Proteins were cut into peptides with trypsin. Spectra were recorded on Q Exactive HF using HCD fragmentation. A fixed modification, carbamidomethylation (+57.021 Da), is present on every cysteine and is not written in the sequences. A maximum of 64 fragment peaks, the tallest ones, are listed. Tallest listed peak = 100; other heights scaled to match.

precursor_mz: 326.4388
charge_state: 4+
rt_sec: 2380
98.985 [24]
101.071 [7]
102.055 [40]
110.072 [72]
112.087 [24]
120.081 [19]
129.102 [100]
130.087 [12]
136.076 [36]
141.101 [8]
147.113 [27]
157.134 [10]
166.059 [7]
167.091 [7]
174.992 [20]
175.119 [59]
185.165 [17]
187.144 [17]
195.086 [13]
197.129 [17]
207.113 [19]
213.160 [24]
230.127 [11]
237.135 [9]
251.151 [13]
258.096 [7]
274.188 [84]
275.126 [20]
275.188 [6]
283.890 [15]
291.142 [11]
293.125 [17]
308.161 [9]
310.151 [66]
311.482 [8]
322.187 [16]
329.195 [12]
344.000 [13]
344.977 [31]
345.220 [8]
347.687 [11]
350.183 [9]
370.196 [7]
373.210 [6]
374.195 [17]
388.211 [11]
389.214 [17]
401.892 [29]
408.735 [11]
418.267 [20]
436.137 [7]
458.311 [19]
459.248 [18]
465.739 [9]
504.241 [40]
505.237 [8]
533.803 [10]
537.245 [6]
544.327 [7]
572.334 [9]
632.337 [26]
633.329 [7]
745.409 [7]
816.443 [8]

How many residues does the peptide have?
11 residues long.

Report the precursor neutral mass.
1301.726 Da; that is (m/z − 1.00728) times 4.

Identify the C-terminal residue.
Arginine [R].

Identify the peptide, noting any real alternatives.
VHHLALKDDVR
Match confidence: very strong, 99%

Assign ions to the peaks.
| m/z | ion |
|---|---|
| 175.119 | y1 |
| 274.188 | y2 |
| 389.214 | y3 |
| 504.241 | y4 |
| 632.337 | y5 |
| 373.210 | y6^2 |
| 408.735 | y7^2 |
| 533.803 | y9^2 |
| 401.892 | y10^3 |
| 237.135 | b2 |
| 374.195 | b3 |
| 308.161 | y5-NH3^2 |
| 322.187 | HLA internal |
| 388.211 | HHL internal |
| 459.248 | HHLA internal |
| 110.072 | imm. H |
| 112.087 | imm. R-NH3 |

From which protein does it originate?
Protein GPR107 (GPR107, Q5VW38), residues 41 to 51.

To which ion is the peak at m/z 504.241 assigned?
The peak at m/z 504.241 is assigned to y4, which represents the last 4 residues (DDVR), charge 1+.